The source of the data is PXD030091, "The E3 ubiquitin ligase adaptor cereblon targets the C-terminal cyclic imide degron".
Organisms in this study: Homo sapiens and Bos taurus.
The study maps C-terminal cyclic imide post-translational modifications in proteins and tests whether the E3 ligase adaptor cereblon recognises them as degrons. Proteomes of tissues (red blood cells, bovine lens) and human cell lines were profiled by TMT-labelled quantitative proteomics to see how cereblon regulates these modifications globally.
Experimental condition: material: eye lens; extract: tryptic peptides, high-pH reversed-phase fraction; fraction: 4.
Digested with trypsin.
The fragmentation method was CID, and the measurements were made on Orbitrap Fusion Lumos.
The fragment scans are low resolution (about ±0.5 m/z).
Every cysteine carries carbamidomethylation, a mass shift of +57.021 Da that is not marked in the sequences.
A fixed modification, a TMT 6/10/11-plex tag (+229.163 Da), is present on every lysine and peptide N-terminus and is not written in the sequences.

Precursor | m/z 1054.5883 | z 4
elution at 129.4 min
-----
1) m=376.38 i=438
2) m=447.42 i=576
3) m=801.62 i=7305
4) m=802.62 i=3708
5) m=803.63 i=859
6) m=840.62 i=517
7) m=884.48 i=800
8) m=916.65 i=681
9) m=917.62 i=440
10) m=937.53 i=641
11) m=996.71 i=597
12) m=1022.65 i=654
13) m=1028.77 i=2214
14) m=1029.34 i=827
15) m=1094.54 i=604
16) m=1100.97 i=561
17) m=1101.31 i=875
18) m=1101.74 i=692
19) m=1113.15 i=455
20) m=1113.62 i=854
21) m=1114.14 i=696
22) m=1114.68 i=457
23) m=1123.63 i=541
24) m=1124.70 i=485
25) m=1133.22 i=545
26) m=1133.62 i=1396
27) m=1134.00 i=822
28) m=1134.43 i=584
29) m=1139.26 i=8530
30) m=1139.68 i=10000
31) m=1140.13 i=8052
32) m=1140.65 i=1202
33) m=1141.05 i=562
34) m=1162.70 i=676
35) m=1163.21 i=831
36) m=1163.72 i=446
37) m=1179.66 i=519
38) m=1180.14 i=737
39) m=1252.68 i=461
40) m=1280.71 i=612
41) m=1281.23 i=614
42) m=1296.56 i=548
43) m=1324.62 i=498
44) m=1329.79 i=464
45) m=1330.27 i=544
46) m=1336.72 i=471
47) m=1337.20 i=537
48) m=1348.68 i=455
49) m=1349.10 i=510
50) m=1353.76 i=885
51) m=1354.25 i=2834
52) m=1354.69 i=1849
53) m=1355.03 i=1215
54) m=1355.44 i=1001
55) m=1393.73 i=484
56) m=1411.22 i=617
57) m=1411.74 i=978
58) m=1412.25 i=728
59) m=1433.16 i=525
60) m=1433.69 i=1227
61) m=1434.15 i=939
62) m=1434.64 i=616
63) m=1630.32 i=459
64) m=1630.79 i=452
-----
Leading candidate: TFTTQETITNAETAKEWFLLSAKDPSAVAK (90%)
Modifications: only the fixed ones; Molecular formula: C180[13C]16H312N40[15N]4O57; Precursor mass error: -1.1 ppm; From protein: Glucose-6-phosphate isomerase (GPI, Q3ZBD7); Organism: Bos taurus; Stretches of unproven order: T1-E6, T7-T9, N10-E16, W17-K23, P25-V28
Peak assignments:
-----
1) m=376.38 i=438 = y1
2) m=447.42 i=576 = y2
3) m=801.62 i=7305 = y6
4) m=802.62 i=3708 = y6 iso1
5) m=803.63 i=859 = ?
6) m=840.62 i=517 = ?
7) m=884.48 i=800 = ?
8) m=916.65 i=681 = y7
9) m=917.62 i=440 = y7 iso1
10) m=937.53 i=641 = b6
11) m=996.71 i=597 = ?
12) m=1022.65 i=654 = ?
13) m=1028.77 i=2214 = ?
14) m=1029.34 i=827 = ?
15) m=1094.54 i=604 = ?
16) m=1100.97 i=561 = ?
17) m=1101.31 i=875 = ?
18) m=1101.74 i=692 = ?
19) m=1113.15 i=455 = b16^2
20) m=1113.62 i=854 = ?
21) m=1114.14 i=696 = ?
22) m=1114.68 i=457 = ?
23) m=1123.63 i=541 = a8
24) m=1124.70 i=485 = ?
25) m=1133.22 i=545 = ?
26) m=1133.62 i=1396 = b8-H2O
27) m=1134.00 i=822 = ?
28) m=1134.43 i=584 = ?
29) m=1139.26 i=8530 = b24^3
30) m=1139.68 i=10000 = ?
31) m=1140.13 i=8052 = ?
32) m=1140.65 i=1202 = ?
33) m=1141.05 i=562 = ?
34) m=1162.70 i=676 = ?
35) m=1163.21 i=831 = ?
36) m=1163.72 i=446 = ?
37) m=1179.66 i=519 = ?
38) m=1180.14 i=737 = ?
39) m=1252.68 i=461 = b9
40) m=1280.71 i=612 = ?
41) m=1281.23 i=614 = ?
42) m=1296.56 i=548 = ?
43) m=1324.62 i=498 = ?
44) m=1329.79 i=464 = ?
45) m=1330.27 i=544 = ?
46) m=1336.72 i=471 = ?
47) m=1337.20 i=537 = ?
48) m=1348.68 i=455 = b10-H2O
49) m=1349.10 i=510 = ?
50) m=1353.76 i=885 = ?
51) m=1354.25 i=2834 = ?
52) m=1354.69 i=1849 = ?
53) m=1355.03 i=1215 = ?
54) m=1355.44 i=1001 = ?
55) m=1393.73 i=484 = ?
56) m=1411.22 i=617 = ?
57) m=1411.74 i=978 = ?
58) m=1412.25 i=728 = ?
59) m=1433.16 i=525 = ?
60) m=1433.69 i=1227 = ?
61) m=1434.15 i=939 = ?
62) m=1434.64 i=616 = ?
63) m=1630.32 i=459 = ?
64) m=1630.79 i=452 = ?
-----